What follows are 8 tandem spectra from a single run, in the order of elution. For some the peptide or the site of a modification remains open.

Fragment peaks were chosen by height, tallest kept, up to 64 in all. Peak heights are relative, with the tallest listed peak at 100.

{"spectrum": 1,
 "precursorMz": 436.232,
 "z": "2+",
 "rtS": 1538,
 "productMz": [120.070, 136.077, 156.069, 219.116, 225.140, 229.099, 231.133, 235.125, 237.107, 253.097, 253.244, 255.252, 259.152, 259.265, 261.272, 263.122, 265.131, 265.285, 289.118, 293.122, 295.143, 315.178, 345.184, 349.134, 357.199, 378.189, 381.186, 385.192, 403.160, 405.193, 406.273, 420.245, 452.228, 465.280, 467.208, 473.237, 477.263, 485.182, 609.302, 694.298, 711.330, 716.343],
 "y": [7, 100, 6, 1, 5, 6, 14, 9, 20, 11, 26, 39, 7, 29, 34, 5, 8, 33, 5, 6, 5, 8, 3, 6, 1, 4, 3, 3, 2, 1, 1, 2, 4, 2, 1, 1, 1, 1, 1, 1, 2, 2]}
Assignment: no confident match

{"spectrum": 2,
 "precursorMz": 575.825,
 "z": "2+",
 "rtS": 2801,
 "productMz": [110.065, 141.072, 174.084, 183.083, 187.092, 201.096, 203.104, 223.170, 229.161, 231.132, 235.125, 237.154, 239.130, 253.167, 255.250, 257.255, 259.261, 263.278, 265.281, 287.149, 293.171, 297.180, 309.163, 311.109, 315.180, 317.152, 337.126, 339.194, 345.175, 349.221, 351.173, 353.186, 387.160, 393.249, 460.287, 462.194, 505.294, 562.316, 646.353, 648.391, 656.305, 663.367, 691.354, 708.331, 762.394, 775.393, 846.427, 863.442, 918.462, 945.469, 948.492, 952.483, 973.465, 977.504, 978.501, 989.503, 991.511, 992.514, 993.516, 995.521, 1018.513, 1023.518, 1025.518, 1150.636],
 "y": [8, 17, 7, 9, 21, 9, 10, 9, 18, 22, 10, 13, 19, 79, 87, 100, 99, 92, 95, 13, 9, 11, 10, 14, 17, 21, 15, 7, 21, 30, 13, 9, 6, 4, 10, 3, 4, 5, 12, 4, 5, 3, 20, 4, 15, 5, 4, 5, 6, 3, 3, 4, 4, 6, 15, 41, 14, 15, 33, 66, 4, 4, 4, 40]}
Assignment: unassigned

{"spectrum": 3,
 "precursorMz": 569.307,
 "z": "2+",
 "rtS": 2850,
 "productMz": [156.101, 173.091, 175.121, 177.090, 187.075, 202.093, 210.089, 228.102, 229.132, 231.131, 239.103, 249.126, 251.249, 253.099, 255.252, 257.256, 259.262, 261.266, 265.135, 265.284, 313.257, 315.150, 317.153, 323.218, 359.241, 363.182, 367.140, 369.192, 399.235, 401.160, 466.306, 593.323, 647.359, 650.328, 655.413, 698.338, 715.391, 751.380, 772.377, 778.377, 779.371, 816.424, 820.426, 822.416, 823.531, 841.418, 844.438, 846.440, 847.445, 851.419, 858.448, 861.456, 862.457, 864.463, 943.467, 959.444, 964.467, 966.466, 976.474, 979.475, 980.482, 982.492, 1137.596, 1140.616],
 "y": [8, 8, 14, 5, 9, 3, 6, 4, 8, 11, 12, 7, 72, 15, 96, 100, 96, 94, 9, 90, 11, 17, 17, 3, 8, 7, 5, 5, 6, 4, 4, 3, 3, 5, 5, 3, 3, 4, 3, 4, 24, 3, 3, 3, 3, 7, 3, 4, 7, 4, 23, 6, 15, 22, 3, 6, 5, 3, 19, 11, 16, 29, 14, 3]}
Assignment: no peptide assigned

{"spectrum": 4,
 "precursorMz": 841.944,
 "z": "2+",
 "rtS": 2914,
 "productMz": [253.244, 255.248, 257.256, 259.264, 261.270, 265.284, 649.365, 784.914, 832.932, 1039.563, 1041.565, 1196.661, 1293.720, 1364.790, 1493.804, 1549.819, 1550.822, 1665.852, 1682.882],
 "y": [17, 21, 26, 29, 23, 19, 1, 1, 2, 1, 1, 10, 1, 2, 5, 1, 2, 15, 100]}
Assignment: no peptide assigned

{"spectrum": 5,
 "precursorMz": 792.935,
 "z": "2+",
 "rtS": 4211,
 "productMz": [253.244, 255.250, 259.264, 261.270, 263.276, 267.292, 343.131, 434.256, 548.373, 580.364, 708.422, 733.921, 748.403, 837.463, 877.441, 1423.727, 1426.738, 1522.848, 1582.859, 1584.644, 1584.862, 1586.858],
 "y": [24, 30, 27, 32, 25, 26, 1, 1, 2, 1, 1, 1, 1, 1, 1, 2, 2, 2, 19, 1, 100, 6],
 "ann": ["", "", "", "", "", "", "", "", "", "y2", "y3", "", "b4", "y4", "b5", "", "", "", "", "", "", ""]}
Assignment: [TMTpro]-DRDGEQEK[TMTpro]
Reliability: 55%
Competing matches: nothing close

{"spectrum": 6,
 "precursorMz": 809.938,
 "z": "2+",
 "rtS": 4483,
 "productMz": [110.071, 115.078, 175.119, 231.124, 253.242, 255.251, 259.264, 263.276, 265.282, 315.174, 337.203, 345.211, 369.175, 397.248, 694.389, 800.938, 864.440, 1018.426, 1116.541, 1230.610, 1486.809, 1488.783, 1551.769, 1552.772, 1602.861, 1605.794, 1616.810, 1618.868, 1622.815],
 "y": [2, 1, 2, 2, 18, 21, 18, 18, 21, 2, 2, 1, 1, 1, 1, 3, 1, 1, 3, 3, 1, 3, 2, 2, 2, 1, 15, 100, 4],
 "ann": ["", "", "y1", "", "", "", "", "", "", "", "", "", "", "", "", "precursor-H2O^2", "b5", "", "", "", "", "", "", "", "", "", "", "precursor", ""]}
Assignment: [TMTpro]-SNETQPELLGAR
Reliability: 60%
Competing matches: nothing close

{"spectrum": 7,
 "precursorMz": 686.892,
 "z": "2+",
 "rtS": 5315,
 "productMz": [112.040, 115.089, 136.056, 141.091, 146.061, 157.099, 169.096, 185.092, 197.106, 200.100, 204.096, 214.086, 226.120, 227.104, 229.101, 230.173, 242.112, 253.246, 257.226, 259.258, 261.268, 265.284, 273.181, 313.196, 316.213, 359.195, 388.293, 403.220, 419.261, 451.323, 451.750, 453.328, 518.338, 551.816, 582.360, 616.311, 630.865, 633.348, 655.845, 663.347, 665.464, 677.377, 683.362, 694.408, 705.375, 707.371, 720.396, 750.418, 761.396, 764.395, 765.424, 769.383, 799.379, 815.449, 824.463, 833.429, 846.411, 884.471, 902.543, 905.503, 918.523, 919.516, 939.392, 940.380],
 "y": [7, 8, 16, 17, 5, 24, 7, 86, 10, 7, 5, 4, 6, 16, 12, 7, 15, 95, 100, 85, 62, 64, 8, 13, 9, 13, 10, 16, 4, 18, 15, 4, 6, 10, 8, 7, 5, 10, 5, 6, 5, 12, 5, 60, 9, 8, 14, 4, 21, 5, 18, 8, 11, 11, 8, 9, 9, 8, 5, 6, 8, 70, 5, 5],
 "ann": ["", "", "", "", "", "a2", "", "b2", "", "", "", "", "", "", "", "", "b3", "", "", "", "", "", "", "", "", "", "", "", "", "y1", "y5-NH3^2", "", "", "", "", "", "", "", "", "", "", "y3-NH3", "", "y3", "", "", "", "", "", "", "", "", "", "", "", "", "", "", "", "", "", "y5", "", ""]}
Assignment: [Acetyl]-AAGVLPQNEK[TMTpro]
Reliability: 40%
Competing matches: nothing close

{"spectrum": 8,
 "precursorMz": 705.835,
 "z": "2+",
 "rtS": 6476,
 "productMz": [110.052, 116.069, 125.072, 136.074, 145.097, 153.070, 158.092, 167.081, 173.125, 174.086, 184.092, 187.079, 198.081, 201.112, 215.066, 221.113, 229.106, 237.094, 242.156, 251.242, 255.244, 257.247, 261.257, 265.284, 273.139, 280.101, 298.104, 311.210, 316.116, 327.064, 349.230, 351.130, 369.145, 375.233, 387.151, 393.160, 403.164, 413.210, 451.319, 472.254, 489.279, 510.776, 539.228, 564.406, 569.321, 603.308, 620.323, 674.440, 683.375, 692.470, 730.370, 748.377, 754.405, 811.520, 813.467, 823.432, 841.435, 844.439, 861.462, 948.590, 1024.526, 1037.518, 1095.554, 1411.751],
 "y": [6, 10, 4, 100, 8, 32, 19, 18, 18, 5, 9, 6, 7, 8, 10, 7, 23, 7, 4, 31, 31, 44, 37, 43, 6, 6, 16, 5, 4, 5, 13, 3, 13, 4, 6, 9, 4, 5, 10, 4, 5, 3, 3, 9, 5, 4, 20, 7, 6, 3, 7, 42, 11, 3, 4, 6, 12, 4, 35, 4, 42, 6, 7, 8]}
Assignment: no peptide assigned

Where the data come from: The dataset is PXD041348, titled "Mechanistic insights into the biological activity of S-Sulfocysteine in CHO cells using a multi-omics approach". The biological material was derived from Cricetulus griseus. Conditions of this sample: run type: fraction series; strain: CHO-K1 GS; material: cells; extract: tryptic peptides, high pH reversed-phase fraction; fraction: fraction 1. The sample was digested using trypsin. Instrument used: timsTOF Pro.